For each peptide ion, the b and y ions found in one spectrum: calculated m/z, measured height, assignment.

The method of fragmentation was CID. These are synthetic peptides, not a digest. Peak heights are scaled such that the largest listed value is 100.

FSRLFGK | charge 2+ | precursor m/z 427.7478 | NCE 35
147.113	15	y(1)
204.134	29	y(2)
235.108	4	b(2)
252.650	2	b(4)²⁺
310.698	3	y(5)²⁺
351.203	21	y(3)
354.695	21	b(6)²⁺
391.209	20	b(3)
464.287	12	y(4)
504.293	22	b(4)
620.388	16	y(5)
651.361	77	b(5)
707.420	20	y(6)
708.383	100	b(6)

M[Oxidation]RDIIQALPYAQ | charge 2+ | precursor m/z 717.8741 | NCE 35
218.114	2	y(2)
478.230	68	y(4)
479.263	17	b(8)²⁺
527.789	2	b(9)²⁺
532.255	2	b(4)
591.314	9	y(5)
609.321	3	b(10)²⁺
644.356	16	y(11)²⁺
645.339	19	b(5)
662.351	4	y(6)
773.397	8	b(6)
790.409	6	y(7)
844.435	12	b(7)
903.493	1	y(8)
957.519	100	b(8)
1217.635	4	b(10)
1287.706	1	y(11)
1288.672	7	b(11)

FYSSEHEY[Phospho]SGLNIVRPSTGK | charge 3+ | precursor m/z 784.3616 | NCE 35
245.137	1	y(5)²⁺
305.182	3	y(3)
311.139	11	b(2)
323.188	2	y(6)²⁺
372.722	4	y(7)²⁺
392.214	2	y(4)
398.171	6	b(3)
429.264	7	y(8)²⁺
440.677	2	b(7)²⁺
485.203	2	b(4)
486.285	15	y(9)²⁺
489.267	20	y(5)
542.827	7	y(10)²⁺
562.192	3	b(8)²⁺
571.338	7	y(11)²⁺
605.708	3	b(9)²⁺
614.246	7	b(5)
634.219	7	b(10)²⁺
645.368	24	y(6)
690.761	10	b(11)²⁺
736.369	24	y(13)²⁺
744.436	51	y(7)
747.782	12	b(12)²⁺
800.890	5	y(14)²⁺
804.324	12	b(13)²⁺
853.859	4	b(14)²⁺
857.520	10	y(8)
869.420	20	y(15)²⁺
880.347	7	b(7)
931.909	18	b(15)²⁺
933.941	7	y(16)²⁺
971.563	24	y(9)
977.457	25	y(17)²⁺
980.435	4	b(16)²⁺
1020.973	100	y(18)²⁺
1023.951	6	b(17)²⁺
1074.475	5	b(18)²⁺
1084.647	3	y(10)
1102.505	16	y(19)²⁺
1123.377	6	b(8)
1141.669	4	y(11)
1210.409	5	b(9)
1228.701	1	y(12)
1267.430	7	b(10)
1380.514	9	b(11)
1471.730	2	y(13)
1494.557	7	b(12)
1607.641	2	b(13)
1706.710	1	b(14)

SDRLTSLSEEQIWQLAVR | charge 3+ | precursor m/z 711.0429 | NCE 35
274.187	24	y(2)
293.687	1	y(5)²⁺
330.669	2	b(6)²⁺
345.224	15	y(3)
359.167	2	b(3)
386.727	6	y(6)²⁺
387.211	5	b(7)²⁺
443.269	5	y(7)²⁺
458.309	17	y(4)
472.251	3	b(4)
495.249	3	b(9)²⁺
507.298	5	y(8)²⁺
559.770	5	b(10)²⁺
571.819	4	y(9)²⁺
573.299	7	b(5)
586.367	20	y(5)
623.799	20	b(11)²⁺
636.341	9	y(10)²⁺
660.331	6	b(6)
679.857	21	y(11)²⁺
680.341	86	b(12)²⁺
736.399	4	y(12)²⁺
772.446	68	y(6)
773.415	52	b(7)
779.915	5	y(13)²⁺
830.439	4	y(14)²⁺
837.410	31	b(14)²⁺
860.447	10	b(8)
885.531	24	y(7)
886.981	11	y(15)²⁺
893.952	36	b(15)²⁺
929.471	100	b(16)²⁺
965.031	7	y(16)²⁺
979.005	20	b(17)²⁺
989.490	6	b(9)
1013.589	7	y(8)
1022.545	2	y(17)²⁺
1118.532	4	b(10)
1142.632	2	y(9)
1246.591	6	b(11)
1359.675	6	b(12)

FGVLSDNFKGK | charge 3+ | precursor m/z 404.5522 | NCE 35
204.134	3	y(2)
205.097	32	b(2)
297.174	10	y(5)²⁺
304.166	19	b(3)
332.229	2	y(3)
354.687	7	y(6)²⁺
398.203	26	y(7)²⁺
417.250	4	b(4)
454.745	100	y(8)²⁺
479.298	3	y(4)
504.282	77	b(5)
504.761	45	b(9)²⁺
532.790	93	y(10)²⁺
533.272	58	b(10)²⁺
593.341	6	y(5)
619.309	1	b(6)
708.367	3	y(6)
795.400	8	y(7)
908.484	1	y(8)

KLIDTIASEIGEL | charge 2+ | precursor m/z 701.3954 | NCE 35
261.145	2	y(2)
318.166	14	y(3)
355.270	11	b(3)
431.250	20	y(4)
470.297	7	b(4)
486.274	4	b(9)²⁺
542.816	11	b(10)²⁺
560.293	12	y(5)
571.345	20	b(5)
635.848	100	b(12)²⁺
647.325	27	y(6)
684.429	59	b(6)
718.362	25	y(7)
755.466	43	b(7)
831.446	7	y(8)
842.498	21	b(8)
932.494	5	y(9)
971.541	46	b(9)
1047.520	11	y(10)
1084.625	77	b(10)
1141.646	20	b(11)
1160.604	4	y(11)
1270.689	11	b(12)

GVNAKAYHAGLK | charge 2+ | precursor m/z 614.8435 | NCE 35
260.197	1	y(2)
271.140	4	b(3)
317.218	7	y(3)
342.177	2	b(4)
388.255	21	y(4)
444.259	2	y(8)²⁺
456.738	6	b(9)²⁺
470.272	13	b(5)
479.777	2	y(9)²⁺
485.249	2	b(10)²⁺
525.314	21	y(5)
536.799	100	y(10)²⁺
541.309	14	b(6)
541.791	5	b(11)²⁺
586.333	18	y(11)²⁺
688.378	33	y(6)
704.373	9	b(7)
759.415	61	y(7)
841.432	20	b(8)
887.510	3	y(8)
912.469	14	b(9)
958.547	6	y(9)
969.490	6	b(10)
1072.590	7	y(10)
1082.574	16	b(11)

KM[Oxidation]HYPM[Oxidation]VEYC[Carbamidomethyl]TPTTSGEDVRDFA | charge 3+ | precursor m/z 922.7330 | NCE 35
410.678	2	b(6)²⁺
413.197	4	b(3)
426.198	2	y(7)²⁺
460.212	4	b(7)²⁺
498.225	2	y(9)²⁺
508.251	20	y(4)
524.733	11	b(8)²⁺
548.749	2	y(10)²⁺
576.260	21	b(4)
599.273	4	y(11)²⁺
606.265	24	b(9)²⁺
607.320	54	y(5)
647.799	59	y(12)²⁺
673.313	8	b(5)
686.280	36	b(10)²⁺
698.323	20	y(13)²⁺
722.347	20	y(6)
736.804	100	b(11)²⁺
778.338	15	y(14)²⁺
785.330	8	b(12)²⁺
820.348	5	b(6)
835.854	12	b(13)²⁺
851.389	17	y(7)
859.870	14	y(15)²⁺
886.378	78	b(14)²⁺
908.411	38	y(8)
929.894	3	b(15)²⁺
958.405	6	b(16)²⁺
973.925	1	y(17)²⁺
995.443	40	y(9)
1022.926	4	b(17)²⁺
1047.443	3	y(18)²⁺
1048.459	20	b(8)
1080.440	44	b(18)²⁺
1096.491	98	y(10)
1129.974	10	b(19)²⁺
1177.501	5	y(20)²⁺
1197.538	11	y(11)
1208.024	4	b(20)²⁺
1211.522	10	b(9)
1246.031	2	y(21)²⁺
1265.538	6	b(21)²⁺
1294.591	92	y(12)
1319.548	3	y(22)²⁺
1371.553	10	b(10)
1395.639	19	y(13)
1472.601	13	b(11)
1555.669	6	y(14)
1718.733	4	y(15)
1847.775	1	y(16)

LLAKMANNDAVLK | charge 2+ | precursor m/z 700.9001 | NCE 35
227.175	6	b(2)
260.197	13	y(2)
298.213	6	b(3)
314.696	1	b(6)²⁺
359.265	5	y(3)
426.307	10	b(4)
430.302	20	y(4)
486.253	5	b(9)²⁺
521.771	5	b(10)²⁺
545.329	4	y(5)
552.298	38	y(10)²⁺
557.348	28	b(5)
571.305	6	b(11)²⁺
587.816	62	y(11)²⁺
627.847	3	b(12)²⁺
628.385	16	b(6)
644.358	11	y(12)²⁺
659.372	13	y(6)
742.428	4	b(7)
773.415	25	y(7)
844.452	77	y(8)
856.471	3	b(8)
971.498	22	b(9)
975.493	100	y(9)
1042.535	10	b(10)
1103.588	12	y(10)
1141.603	28	b(11)
1174.625	14	y(11)
1254.688	20	b(12)

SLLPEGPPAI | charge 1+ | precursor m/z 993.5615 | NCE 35
397.245	24	y(4)
454.266	11	y(5)
597.324	2	b(6)
680.361	100	y(7)
694.377	2	b(7)
793.445	16	y(8)
862.467	15	b(9)

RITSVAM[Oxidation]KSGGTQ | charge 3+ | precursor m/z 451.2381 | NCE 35
147.076	19	y(1)
248.124	4	y(2)
270.192	6	b(2)
279.174	4	b(5)²⁺
305.146	6	y(3)
314.692	32	b(6)²⁺
362.167	2	y(4)
362.668	23	y(7)²⁺
371.240	4	b(3)
388.210	38	b(7)²⁺
398.187	100	y(8)²⁺
458.272	13	b(4)
491.237	2	y(10)²⁺
495.774	11	b(9)²⁺
524.284	15	b(10)²⁺
541.761	2	y(11)²⁺
552.795	17	b(11)²⁺
557.341	100	b(5)
577.294	30	y(6)
598.303	2	y(12)²⁺
603.319	89	b(12)²⁺
628.378	32	b(6)
724.329	30	y(7)
775.413	19	b(7)
795.367	11	y(8)